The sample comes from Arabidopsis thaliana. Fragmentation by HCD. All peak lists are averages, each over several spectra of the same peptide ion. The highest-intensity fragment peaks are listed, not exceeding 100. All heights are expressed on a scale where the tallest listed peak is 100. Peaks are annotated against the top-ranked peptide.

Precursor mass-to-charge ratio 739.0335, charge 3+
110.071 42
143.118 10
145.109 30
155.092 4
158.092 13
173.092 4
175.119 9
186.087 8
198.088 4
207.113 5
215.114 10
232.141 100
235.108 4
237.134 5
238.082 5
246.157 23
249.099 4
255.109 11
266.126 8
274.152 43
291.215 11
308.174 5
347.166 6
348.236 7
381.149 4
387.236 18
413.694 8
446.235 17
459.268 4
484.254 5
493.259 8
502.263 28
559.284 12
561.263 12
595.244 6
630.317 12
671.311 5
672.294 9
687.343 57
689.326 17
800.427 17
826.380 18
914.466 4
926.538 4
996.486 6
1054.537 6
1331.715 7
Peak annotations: 175.119 is y1, 232.141 is y2, 347.166 is y3, 446.235 is y4, 561.263 is y5, 689.326 is y6, 826.380 is y7, 413.694 is y7^2, 996.486 is y9, 274.152 is b1, 387.236 is b2, 502.263 is b3, 559.284 is b4, 630.317 is b5, 687.343 is b6, 800.427 is b7, 914.466 is b8, 158.092 is y1-NH3, 215.114 is y2-NH3, 671.311 is y6-H2O, 672.294 is y6-NH3, 484.254 is b3-H2O, 1054.537 is b10-H2O, 246.157 is a1, 186.087 is internal NA, 207.113 is internal SF-CO, 235.108 is internal SF, 237.134 is internal VH, 266.126 is internal HQ, 308.174 is internal AVH, 381.149 is internal HQD, 110.071 is immonium H, 145.109 is tag ion
Matches:
1. [iTRAQ4plex]-EIN[Deamidated]GAGINASFAVHQDVDGR (very strong)
Modified residues: an iTRAQ 4-plex tag on the N-terminus and deamidation on N3; Matched intensity: 87%; Cleavages seen: 16 of 19; Stretches of unproven order: A9-F11, A12-V13